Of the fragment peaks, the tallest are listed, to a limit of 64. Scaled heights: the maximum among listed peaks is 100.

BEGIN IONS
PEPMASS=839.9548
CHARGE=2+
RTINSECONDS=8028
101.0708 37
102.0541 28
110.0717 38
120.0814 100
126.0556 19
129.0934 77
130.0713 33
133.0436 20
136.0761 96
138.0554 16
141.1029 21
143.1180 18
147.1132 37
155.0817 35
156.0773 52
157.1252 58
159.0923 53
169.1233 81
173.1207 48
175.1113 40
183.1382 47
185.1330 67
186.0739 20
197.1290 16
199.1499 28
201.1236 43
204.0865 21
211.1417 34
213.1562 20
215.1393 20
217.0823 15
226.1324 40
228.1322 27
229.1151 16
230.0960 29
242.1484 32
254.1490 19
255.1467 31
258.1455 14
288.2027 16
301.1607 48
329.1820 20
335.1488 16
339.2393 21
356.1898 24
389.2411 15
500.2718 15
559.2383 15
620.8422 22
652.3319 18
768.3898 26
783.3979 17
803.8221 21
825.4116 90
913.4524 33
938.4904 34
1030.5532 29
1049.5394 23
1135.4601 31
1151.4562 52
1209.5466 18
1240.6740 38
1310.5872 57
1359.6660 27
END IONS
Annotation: 101.0708 = imm. Q | 110.0717 = imm. H | 156.0773 = y1 | 255.1467 = y2 | 356.1898 = y3 | 500.2718 = b5 | 768.3898 = y7 | 825.4116 = y8 | 938.4904 = y9 | 1049.5394 = y10-NH3
Best match: ALLDSLQLGPDSLTVH
Probability correct: 90%
Modified residues: none | Molecular formula: C74H123N19O25 | Calculated monoisotopic mass: 1677.8938 Da | Error: +0.8 ppm | Share of listed intensity explained: 17% | Backbone bonds with an ion: 7 of 15 | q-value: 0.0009 | Protein match: Neutral alpha-glucosidase AB (GANAB, Q14697) | Neutral mass: 1677.895 Da | Specificity: one end was not made by the enzyme

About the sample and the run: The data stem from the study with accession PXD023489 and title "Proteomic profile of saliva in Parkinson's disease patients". The sample was sourced from Homo sapiens. Digestion protease: trypsin. The data come from Q Exactive.